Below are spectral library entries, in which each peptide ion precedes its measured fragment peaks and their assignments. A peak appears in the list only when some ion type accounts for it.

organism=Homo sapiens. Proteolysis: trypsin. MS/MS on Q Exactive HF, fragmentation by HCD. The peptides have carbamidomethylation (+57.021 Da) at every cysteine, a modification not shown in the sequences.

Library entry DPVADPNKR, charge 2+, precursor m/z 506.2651
112.087 ... 8 = immonium R-NH3
158.092 ... 6 = y1-NH3
159.076 ... 8 = internal AD-CO
169.133 ... 18 = internal PV-CO
175.119 ... 39 = y1
185.092 ... 38 = a2
187.071 ... 5 = internal AD
197.128 ... 11 = internal PV
213.087 ... 45 = b2
294.144 ... 5 = b3-H2O
312.156 ... 22 = b3
383.192 ... 16 = b4
400.225 ... 5 = y7^2
448.751 ... 40 = y8^2
498.221 ... 7 = b5
514.310 ... 100 = y4
629.335 ... 21 = y5
700.373 ... 67 = y6
799.441 ... 26 = y7
Probability: 0.99